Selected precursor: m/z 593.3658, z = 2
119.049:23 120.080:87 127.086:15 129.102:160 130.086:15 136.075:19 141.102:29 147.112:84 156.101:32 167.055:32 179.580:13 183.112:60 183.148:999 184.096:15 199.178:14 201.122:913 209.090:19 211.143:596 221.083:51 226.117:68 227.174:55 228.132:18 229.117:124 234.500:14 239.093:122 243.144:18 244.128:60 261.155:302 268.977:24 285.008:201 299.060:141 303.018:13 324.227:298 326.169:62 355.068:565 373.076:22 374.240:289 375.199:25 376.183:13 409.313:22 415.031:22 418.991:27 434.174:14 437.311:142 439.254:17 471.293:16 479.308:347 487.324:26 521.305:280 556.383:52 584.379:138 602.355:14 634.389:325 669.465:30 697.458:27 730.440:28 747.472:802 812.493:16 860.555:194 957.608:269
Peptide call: DIPIILFLNK
Confidence in the match: 99%
Chemical formula: C58H96N12O14
Theoretical neutral mass: 1184.7169 Da
Protein match: Guanine nucleotide-binding protein alpha-7 subunit (gpaG, P34045)
Position in protein: 299-308
Precursor neutral mass: 1184.717 Da
Annotated peaks: y1 (147.112), y2 (261.155), y3 (374.240), y4 (521.305), y5 (634.389), y6 (747.472), y7 (860.555), y8 (957.608), y8++ (479.308), b2 (229.117), b3 (326.169), b4 (439.254), b7 (812.493), y1-H2O (129.102), y1-NH3 (130.086), y2-H2O (243.144), y2-NH3 (244.128), y6-NH3 (730.440), a2 (201.122), internal IP-CO (183.148), internal II-CO (199.178), internal IP (211.143), internal II (227.174), internal LN (228.132), internal IPI (324.227), internal FLN (375.199), internal IPII (437.311), internal IILF (487.324), internal PIILF (584.379), internal PIILFL (697.458), imm(F) (120.080)

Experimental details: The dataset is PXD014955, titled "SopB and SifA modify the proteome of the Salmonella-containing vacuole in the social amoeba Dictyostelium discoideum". The study covers Dictyostelium discoideum and Salmonella enterica subsp. enterica serovar Typhimurium str. 14028S. Conditions of this sample: fraction: gel slice 6. Peptides were generated by digestion with trypsin. Instrument: Q Exactive (fragmentation by HCD).